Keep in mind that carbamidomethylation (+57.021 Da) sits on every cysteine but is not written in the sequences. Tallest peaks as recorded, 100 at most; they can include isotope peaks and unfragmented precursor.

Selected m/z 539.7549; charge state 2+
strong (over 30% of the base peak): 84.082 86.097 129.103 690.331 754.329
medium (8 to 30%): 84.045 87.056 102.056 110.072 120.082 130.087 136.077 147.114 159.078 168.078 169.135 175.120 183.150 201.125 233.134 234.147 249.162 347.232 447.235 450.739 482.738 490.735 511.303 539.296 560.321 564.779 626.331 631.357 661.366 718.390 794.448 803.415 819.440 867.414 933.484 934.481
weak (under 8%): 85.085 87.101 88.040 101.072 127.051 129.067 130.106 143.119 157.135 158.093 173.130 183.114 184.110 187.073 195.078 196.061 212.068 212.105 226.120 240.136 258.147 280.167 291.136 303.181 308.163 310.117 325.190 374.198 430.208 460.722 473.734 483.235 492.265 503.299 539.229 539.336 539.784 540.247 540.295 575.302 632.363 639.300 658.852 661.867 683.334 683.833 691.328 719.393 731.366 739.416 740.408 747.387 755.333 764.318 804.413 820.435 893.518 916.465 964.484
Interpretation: NPIDM[Oxidation]M[Oxidation]GIR
Reliability: 99%
Chemical formula: C43H75N13O15S2; Calculated mass: 1077.4947 Da; Mass error: +0.5 ppm; Share of listed intensity explained: 32%; Stretches of unproven order: M6-I8
Peak annotations: imm. L/I 86.097, a(1) 87.056, imm. L/I isotope 87.101, imm. D 88.040, y(1)-NH3 158.093, y(1) 175.120, a(2) 184.110, b(2)-NH3 195.078, b(2) 212.105, b(3)-NH3 308.163, b(3) 325.190, y(8)-CH4SO^2+ 450.739, y(8)-H2O^2+ 473.734, y(8)^2+ 482.738, y(8)^2+ isotope 483.235, y(4) 492.265, y(5)-CH4SO 575.302, y(5) 639.300, y(6)-CH4SO 690.331, y(6)-CH4SO isotope 691.328, y(6) 754.329, y(6) isotope 755.333, y(7)-CH4SO 803.415, y(7)-CH4SO isotope 804.413, y(7) 867.414

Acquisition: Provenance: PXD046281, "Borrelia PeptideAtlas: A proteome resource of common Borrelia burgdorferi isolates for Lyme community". Taxon: Borreliella burgdorferi. Experimental condition: run type: fraction series; strain: B31-5A4; extract: total proteome, high pH reversed-phase fractionation; fraction: fraction 13.